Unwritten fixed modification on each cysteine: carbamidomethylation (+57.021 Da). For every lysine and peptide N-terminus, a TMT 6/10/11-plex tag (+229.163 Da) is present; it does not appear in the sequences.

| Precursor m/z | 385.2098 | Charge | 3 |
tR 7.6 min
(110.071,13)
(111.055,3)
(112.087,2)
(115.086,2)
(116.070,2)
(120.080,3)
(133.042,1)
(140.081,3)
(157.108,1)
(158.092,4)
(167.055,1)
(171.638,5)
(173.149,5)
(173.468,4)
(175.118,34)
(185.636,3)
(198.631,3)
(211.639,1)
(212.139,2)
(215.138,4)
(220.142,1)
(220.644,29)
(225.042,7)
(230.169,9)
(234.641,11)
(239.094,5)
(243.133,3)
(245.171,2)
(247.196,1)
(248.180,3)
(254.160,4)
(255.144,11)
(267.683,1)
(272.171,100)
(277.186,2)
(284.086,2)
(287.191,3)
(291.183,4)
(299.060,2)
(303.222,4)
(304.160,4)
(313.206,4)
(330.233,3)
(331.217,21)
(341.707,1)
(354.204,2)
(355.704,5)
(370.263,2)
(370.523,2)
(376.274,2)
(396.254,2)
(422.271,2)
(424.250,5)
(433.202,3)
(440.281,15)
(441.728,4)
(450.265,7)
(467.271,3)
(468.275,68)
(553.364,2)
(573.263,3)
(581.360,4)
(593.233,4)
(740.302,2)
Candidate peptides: {"THLEGDPR": 0.99}
PTMs: only the fixed ones
Mass error: -1.3 ppm
Cleavages seen: 6 of 7
Protein: Tyrosinase copper-binding domain-containing protein (CTHT_0018720, G0S2W4)
Protein's organism: Chaetomium thermophilum
Precursor neutral mass: 1152.608 Da
Peak labels: 110.07 = imm. H; 112.09 = imm. R-NH3; 157.11 = y1-H2O+; 158.09 = y1-NH3+; 175.12 = y1+; 215.14 = internal LE-CO; 230.17 = intact tag; 234.64 = b2++; 243.13 = internal LE; 254.16 = y2-H2O+; 255.14 = y2-NH3+; 272.17 = y2+; 291.18 = b3++; 303.22 = a1+; 331.22 = b1+; 355.70 = b4++; 440.28 = a2+; 441.73 = b6++; 450.27 = b2-H2O+; 468.28 = b2+; 553.36 = a3+; 573.26 = y5+; 581.36 = b3+

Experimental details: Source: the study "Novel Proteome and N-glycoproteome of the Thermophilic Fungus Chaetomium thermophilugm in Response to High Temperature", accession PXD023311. Sample origin: Thermochaetoides thermophila. Experimental condition: strain: CGMCC 3.17990; material: mycelium; medium: CCM medium; time: 3 days growth; temperature: 30, 50 and 55 °C mixed in one TMT set; fraction: 5. The digesting enzyme was trypsin. Which instrument and fragmentation? Q Exactive Plus and HCD.